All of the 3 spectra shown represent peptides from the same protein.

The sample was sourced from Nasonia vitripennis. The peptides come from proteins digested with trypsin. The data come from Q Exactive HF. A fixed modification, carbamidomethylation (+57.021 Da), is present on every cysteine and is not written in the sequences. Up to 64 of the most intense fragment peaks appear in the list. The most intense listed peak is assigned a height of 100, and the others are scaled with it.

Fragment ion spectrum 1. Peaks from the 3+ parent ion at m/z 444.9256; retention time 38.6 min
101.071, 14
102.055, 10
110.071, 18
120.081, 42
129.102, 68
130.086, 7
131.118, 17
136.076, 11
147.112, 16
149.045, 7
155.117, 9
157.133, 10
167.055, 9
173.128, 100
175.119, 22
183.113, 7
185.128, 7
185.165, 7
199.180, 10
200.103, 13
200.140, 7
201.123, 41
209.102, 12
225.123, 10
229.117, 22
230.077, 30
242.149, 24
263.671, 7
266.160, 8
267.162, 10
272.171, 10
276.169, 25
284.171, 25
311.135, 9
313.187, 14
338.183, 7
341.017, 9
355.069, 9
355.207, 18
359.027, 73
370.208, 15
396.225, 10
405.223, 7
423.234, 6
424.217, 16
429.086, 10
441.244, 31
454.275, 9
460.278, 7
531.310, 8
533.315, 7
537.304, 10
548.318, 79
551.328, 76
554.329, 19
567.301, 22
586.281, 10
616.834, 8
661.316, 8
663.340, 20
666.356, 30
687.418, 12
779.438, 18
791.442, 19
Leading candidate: LQQAIIDPVAHK (0.99)
Peaks accounted for:
101.071, 14 = imm Q
102.055, 10 = none
110.071, 18 = imm H
120.081, 42 = none
129.102, 68 = y1-H2O
130.086, 7 = y1-NH3
131.118, 17 = none
136.076, 11 = none
147.112, 16 = y1
149.045, 7 = none
155.117, 9 = none
157.133, 10 = none
167.055, 9 = none
173.128, 100 = none
175.119, 22 = none
183.113, 7 = none
185.128, 7 = none
185.165, 7 = none
199.180, 10 = none
200.103, 13 = none
200.140, 7 = none
201.123, 41 = none
209.102, 12 = none
225.123, 10 = b2-NH3
229.117, 22 = none
230.077, 30 = none
242.149, 24 = b2
263.671, 7 = none
266.160, 8 = y2-H2O
267.162, 10 = none
272.171, 10 = none
276.169, 25 = y5++
284.171, 25 = y2
311.135, 9 = none
313.187, 14 = int(QAI)
338.183, 7 = y3-NH3
341.017, 9 = none
355.069, 9 = none
355.207, 18 = y3
359.027, 73 = none
370.208, 15 = b3
396.225, 10 = none
405.223, 7 = int(PVAH)
423.234, 6 = b4-H2O
424.217, 16 = b4-NH3
429.086, 10 = none
441.244, 31 = b4
454.275, 9 = y4
460.278, 7 = none
531.310, 8 = none
533.315, 7 = none
537.304, 10 = b5-NH3
548.318, 79 = none
551.328, 76 = y5
554.329, 19 = b5
567.301, 22 = none
586.281, 10 = none
616.834, 8 = none
661.316, 8 = none
663.340, 20 = none
666.356, 30 = y6
687.418, 12 = none
779.438, 18 = y7
791.442, 19 = none

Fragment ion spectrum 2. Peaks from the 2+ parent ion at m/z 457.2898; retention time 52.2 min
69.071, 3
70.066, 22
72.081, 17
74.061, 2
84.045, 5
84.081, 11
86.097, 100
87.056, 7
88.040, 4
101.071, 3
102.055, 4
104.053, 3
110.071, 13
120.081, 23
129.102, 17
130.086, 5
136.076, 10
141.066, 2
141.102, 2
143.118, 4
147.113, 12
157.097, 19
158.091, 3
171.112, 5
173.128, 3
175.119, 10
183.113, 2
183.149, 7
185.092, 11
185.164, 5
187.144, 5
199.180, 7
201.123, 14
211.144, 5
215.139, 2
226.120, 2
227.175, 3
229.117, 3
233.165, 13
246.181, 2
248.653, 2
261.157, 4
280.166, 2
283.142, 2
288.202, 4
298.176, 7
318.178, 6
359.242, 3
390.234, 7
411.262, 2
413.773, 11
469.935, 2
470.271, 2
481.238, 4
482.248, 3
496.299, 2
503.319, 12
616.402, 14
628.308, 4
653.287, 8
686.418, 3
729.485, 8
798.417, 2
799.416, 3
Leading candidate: SPLLLGSVK (0.99)
Peaks accounted for:
69.071, 3 = none
70.066, 22 = imm P
72.081, 17 = imm V
74.061, 2 = none
84.045, 5 = none
84.081, 11 = imm K-NH3
86.097, 100 = imm L/I
87.056, 7 = none
88.040, 4 = none
101.071, 3 = none
102.055, 4 = none
104.053, 3 = none
110.071, 13 = none
120.081, 23 = none
129.102, 17 = y1-H2O
130.086, 5 = y1-NH3
136.076, 10 = none
141.066, 2 = none
141.102, 2 = none
143.118, 4 = none
147.113, 12 = y1
157.097, 19 = a2
158.091, 3 = none
171.112, 5 = none
173.128, 3 = none
175.119, 10 = none
183.113, 2 = none
183.149, 7 = int(PL-CO)
185.092, 11 = b2
185.164, 5 = none
187.144, 5 = none
199.180, 7 = int(LL-CO)
201.123, 14 = none
211.144, 5 = int(PL)
215.139, 2 = none
226.120, 2 = none
227.175, 3 = int(LL)
229.117, 3 = none
233.165, 13 = none
246.181, 2 = y2
248.653, 2 = none
261.157, 4 = none
280.166, 2 = b3-H2O
283.142, 2 = none
288.202, 4 = none
298.176, 7 = b3
318.178, 6 = none
359.242, 3 = none
390.234, 7 = y4
411.262, 2 = b4
413.773, 11 = y8++
469.935, 2 = none
470.271, 2 = none
481.238, 4 = none
482.248, 3 = none
496.299, 2 = none
503.319, 12 = y5
616.402, 14 = y6
628.308, 4 = none
653.287, 8 = none
686.418, 3 = none
729.485, 8 = y7
798.417, 2 = none
799.416, 3 = none
Probably mixed in: IGLFYGNK, 2+, precursor 456.25. Ions: 171.11 b2; 261.16 y2; 318.18 y3; 481.24 y4; 628.31 y5; 798.42 y7

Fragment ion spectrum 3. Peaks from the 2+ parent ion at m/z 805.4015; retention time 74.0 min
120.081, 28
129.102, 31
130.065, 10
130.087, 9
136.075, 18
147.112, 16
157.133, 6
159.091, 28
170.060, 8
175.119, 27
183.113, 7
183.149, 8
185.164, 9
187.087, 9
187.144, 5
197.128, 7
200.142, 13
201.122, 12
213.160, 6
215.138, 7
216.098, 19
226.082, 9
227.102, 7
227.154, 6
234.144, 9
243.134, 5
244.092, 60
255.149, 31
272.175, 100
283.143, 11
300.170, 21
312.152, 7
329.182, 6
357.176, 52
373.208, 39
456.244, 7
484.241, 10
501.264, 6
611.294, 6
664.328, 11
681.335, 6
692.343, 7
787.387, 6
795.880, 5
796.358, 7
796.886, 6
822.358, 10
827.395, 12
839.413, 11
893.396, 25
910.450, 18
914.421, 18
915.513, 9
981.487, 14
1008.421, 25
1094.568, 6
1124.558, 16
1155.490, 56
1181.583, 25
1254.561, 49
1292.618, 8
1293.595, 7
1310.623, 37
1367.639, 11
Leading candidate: WIEGPLSYYQPEK (0.99)
Peaks accounted for:
120.081, 28 = none
129.102, 31 = y1-H2O
130.065, 10 = none
130.087, 9 = y1-NH3
136.075, 18 = imm Y
147.112, 16 = y1
157.133, 6 = none
159.091, 28 = imm W
170.060, 8 = none
175.119, 27 = none
183.113, 7 = none
183.149, 8 = none
185.164, 9 = none
187.087, 9 = none
187.144, 5 = none
197.128, 7 = none
200.142, 13 = none
201.122, 12 = none
213.160, 6 = none
215.138, 7 = none
216.098, 19 = none
226.082, 9 = none
227.102, 7 = none
227.154, 6 = none
234.144, 9 = none
243.134, 5 = none
244.092, 60 = none
255.149, 31 = none
272.175, 100 = a2
283.143, 11 = none
300.170, 21 = b2
312.152, 7 = none
329.182, 6 = none
357.176, 52 = none
373.208, 39 = y3
456.244, 7 = none
484.241, 10 = y4-NH3
501.264, 6 = y4
611.294, 6 = none
664.328, 11 = y5
681.335, 6 = none
692.343, 7 = none
787.387, 6 = none
795.880, 5 = none
796.358, 7 = none
796.886, 6 = precursor-NH3++
822.358, 10 = none
827.395, 12 = y6
839.413, 11 = none
893.396, 25 = none
910.450, 18 = none
914.421, 18 = y7
915.513, 9 = none
981.487, 14 = none
1008.421, 25 = none
1094.568, 6 = none
1124.558, 16 = y9
1155.490, 56 = none
1181.583, 25 = y10
1254.561, 49 = none
1292.618, 8 = y11-H2O
1293.595, 7 = y11-NH3
1310.623, 37 = y11
1367.639, 11 = none
Probably mixed in: NEIVFDACQMIDR, 2+, precursor 805.87. Ions: 175.12 y1; 244.09 b2; 357.18 b3; 456.24 b4; 822.36 y6; 893.40 y7; 1008.42 y8; 1155.49 y9; 1254.56 y10; 1367.64 y11

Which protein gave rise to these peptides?
Fatty acid synthase (100121447, A0A7M7GC03).